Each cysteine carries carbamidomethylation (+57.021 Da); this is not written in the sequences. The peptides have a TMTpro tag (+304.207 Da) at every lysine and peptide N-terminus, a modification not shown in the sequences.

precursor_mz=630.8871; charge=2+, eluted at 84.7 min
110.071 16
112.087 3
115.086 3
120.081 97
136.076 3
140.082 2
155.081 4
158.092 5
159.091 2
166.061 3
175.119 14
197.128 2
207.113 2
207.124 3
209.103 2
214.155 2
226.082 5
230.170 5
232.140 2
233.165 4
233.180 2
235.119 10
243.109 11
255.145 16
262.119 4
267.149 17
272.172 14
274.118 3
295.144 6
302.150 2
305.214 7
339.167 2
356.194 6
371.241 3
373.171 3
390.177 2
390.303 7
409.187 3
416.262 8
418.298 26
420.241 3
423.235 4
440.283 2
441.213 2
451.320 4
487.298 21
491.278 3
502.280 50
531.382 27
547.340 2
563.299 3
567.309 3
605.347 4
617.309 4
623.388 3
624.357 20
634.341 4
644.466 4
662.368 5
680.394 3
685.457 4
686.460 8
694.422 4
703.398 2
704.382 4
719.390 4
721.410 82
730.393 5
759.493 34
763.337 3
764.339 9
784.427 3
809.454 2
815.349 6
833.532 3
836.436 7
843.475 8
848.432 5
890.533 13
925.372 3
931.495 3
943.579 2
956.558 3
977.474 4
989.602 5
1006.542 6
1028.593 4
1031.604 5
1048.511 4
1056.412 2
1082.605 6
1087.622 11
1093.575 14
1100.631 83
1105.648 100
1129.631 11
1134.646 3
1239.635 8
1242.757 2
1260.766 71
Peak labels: 175.12 = y1+, 272.17 = y2+, 371.24 = y3+, 502.28 = y4+, 617.31 = y5+, 730.39 = y6+, 843.48 = y7+, 418.30 = b1+, 531.38 = b2+, 644.47 = b3+, 759.49 = b4+, 890.53 = b5+, 989.60 = b6+, 158.09 = y1-NH3+, 255.15 = y2-NH3+, 390.30 = a1+, 1260.77 = prec+, 112.09 = immonium R-NH3, 305.21 = cleaved tag
Shortlist:
- LLIDMVPR - very strong
Intensity explained: 30% | Source protein: Transmembrane protein 163 (Tmem163, A9CMA6) | Location: 270-277 | Taxon: Rattus norvegicus | Precursor neutral mass: 1259.760 Da

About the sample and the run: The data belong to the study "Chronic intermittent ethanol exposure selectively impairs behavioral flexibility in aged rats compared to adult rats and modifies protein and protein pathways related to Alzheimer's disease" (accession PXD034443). Biological source: Rattus norvegicus. Recorded for this sample: material: hippocampus; time: young adult (8 weeks old at start); tmt mix: ethanol gavage and water gavage rats; fraction: 17. The proteins underwent trypsin digestion. Instrument: Q Exactive HF.